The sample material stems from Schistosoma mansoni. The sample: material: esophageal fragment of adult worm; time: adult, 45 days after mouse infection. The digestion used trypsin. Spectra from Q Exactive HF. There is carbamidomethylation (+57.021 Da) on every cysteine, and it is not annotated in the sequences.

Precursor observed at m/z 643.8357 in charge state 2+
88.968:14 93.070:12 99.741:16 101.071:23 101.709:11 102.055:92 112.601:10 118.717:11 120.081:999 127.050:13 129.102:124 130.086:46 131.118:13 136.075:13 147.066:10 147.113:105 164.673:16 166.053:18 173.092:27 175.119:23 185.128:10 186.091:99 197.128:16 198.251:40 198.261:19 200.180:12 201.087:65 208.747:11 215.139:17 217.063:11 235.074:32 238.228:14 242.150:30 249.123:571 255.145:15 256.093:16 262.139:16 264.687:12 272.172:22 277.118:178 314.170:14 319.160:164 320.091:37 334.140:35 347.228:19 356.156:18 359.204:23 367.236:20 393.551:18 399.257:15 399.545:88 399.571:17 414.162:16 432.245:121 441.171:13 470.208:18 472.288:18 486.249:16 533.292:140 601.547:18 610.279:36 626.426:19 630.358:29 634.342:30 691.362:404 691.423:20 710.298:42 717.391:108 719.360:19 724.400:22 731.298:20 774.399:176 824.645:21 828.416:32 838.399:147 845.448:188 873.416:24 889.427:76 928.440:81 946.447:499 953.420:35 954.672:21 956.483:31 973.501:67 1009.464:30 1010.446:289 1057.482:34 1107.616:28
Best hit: AELQQSSALSPR
How sure: fairly high
Lower-ranked matches: none found
Calculated mass: 1285.6626 Da
Precursor mass error: -4.5 ppm
Intensity explained: 13%
Observed mass: 1285.657 Da
Residues the ladder does not order: A1-E2, S7-A8
Fragment matches: immonium Q = 101.071, immonium E = 102.055, a2 = 173.092, y1 = 175.119, b2 = 201.087, y2-NH3 = 255.145, y2 = 272.172, b3 = 314.170, y3 = 359.204, y4 = 472.288, y6 = 630.358, y7 = 717.391, y8-NH3 = 828.416, y8 = 845.448, y9-NH3 = 956.483, y9 = 973.501